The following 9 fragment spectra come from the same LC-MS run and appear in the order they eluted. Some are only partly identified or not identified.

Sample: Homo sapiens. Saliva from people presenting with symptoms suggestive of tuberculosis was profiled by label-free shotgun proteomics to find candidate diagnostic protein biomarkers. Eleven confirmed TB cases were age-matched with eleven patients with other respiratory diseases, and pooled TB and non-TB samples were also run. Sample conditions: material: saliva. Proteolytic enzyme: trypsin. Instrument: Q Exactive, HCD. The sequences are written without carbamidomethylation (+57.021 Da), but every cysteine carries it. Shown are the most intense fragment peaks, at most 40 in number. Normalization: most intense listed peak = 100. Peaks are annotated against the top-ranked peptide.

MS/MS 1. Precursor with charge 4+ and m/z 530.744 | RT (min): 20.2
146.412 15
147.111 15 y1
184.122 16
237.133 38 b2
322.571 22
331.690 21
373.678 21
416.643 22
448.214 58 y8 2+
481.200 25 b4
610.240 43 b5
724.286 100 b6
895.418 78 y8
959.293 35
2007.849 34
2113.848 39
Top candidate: VHEN[Deamidated]ENIGTTEPGEHQEAK
How sure: very likely
Measured neutral mass: 2118.947 Da

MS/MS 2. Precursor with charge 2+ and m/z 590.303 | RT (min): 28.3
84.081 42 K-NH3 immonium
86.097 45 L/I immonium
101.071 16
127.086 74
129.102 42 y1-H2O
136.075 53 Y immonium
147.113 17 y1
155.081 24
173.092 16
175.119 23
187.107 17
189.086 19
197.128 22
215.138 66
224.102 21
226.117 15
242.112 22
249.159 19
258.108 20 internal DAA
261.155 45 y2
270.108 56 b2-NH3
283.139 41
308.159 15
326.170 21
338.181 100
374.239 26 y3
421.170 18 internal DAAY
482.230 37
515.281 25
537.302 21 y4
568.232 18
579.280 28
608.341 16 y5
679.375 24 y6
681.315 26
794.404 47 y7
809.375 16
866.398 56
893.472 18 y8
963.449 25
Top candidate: K[Carbamyl]DVDAAYLNK
How sure: very likely
Measured neutral mass: 1178.591 Da

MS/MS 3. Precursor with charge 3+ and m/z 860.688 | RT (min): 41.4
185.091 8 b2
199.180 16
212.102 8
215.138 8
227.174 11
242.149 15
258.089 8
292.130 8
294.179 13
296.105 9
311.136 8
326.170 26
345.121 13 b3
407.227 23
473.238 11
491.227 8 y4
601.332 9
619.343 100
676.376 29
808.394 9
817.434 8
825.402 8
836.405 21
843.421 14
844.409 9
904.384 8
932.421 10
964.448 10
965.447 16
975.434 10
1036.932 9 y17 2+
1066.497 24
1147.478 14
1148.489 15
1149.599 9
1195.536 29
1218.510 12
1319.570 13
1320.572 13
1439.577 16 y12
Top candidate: SPCYGYQWVSEEHEEAHHTAY
How sure: very likely
Measured neutral mass: 2579.042 Da

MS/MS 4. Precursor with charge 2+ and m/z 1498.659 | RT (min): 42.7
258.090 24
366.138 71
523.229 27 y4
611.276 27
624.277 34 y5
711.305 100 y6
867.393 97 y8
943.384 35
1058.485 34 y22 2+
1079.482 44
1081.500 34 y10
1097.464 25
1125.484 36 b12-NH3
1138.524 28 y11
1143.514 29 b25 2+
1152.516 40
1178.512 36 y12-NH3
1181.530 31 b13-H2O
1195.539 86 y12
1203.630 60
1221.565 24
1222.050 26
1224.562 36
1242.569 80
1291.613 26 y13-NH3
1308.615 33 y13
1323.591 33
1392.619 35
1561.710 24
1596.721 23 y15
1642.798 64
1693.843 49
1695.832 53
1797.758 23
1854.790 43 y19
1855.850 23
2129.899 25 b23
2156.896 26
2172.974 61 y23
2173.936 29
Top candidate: LQSSSASYGGGFGGGSCQLGGGR[Deamidated]GVSTCSTR
How sure: toss-up
Measured neutral mass: 2995.303 Da

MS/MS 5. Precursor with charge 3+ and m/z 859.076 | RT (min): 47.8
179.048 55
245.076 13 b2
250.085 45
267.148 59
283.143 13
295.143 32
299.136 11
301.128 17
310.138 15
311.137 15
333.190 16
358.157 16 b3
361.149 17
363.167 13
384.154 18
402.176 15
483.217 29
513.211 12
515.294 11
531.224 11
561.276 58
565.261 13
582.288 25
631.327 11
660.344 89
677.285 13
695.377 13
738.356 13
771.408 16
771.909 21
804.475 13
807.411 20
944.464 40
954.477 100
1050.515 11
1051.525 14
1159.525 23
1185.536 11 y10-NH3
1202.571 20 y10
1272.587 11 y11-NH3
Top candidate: EDIVLNSQNCISPSETRN[Deamidated]QVDR
How sure: long shot
Lower-ranked matches: EDIVLNSQNCISPSETRNQ[Deamidated]VDR (long shot)
Measured neutral mass: 2574.206 Da

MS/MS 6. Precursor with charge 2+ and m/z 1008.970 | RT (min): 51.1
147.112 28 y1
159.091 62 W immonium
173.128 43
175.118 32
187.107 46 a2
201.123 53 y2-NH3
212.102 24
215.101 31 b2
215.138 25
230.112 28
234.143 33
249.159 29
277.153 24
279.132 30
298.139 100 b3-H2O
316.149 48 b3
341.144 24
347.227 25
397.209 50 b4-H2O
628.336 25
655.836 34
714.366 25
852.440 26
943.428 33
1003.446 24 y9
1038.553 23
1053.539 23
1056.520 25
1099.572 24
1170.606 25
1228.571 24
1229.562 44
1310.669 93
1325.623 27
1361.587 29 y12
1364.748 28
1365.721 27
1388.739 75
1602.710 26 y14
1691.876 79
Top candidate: DVTVLQNT[Formyl]DGNNNEAWAK
How sure: toss-up
Measured neutral mass: 2015.925 Da

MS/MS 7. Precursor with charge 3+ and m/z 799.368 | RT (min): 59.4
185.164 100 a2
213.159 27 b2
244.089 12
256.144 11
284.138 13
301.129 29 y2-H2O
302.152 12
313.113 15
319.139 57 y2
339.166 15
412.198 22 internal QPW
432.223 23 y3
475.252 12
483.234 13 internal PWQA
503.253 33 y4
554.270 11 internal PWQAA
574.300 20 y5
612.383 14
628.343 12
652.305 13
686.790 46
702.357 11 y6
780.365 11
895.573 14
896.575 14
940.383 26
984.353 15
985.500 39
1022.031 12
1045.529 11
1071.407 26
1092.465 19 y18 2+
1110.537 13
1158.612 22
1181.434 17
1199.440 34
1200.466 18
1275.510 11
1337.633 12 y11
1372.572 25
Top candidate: IVGGWECEQHSQPWQAALYH
How sure: very likely
Measured neutral mass: 2395.082 Da

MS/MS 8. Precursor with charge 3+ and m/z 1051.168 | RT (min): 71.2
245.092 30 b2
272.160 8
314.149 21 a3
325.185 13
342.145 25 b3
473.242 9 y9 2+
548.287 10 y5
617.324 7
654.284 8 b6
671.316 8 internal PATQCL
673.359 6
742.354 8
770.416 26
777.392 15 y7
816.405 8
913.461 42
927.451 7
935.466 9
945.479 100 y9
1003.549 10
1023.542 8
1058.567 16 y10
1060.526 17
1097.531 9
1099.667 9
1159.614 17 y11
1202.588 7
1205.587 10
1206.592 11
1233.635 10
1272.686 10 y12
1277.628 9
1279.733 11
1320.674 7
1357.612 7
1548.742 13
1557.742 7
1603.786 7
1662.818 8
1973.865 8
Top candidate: N[Ammonia-loss]FPPSQDASGDLYTTSSQLTLPATQCLAGK
How sure: long shot
Measured neutral mass: 3150.482 Da

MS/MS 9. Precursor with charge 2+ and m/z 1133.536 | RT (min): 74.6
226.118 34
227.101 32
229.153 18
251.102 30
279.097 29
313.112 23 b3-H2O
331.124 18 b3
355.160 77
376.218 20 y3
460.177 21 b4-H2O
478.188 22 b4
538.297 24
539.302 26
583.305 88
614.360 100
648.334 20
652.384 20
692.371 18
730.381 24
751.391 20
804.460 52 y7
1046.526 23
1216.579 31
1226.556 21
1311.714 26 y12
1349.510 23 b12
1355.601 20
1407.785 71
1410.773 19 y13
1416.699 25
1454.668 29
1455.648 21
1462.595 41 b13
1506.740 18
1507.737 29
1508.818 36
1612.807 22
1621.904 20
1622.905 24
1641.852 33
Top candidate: [Carbamyl]-GETFSCMVGHEALPLAFTQK
How sure: long shot
Measured neutral mass: 2265.057 Da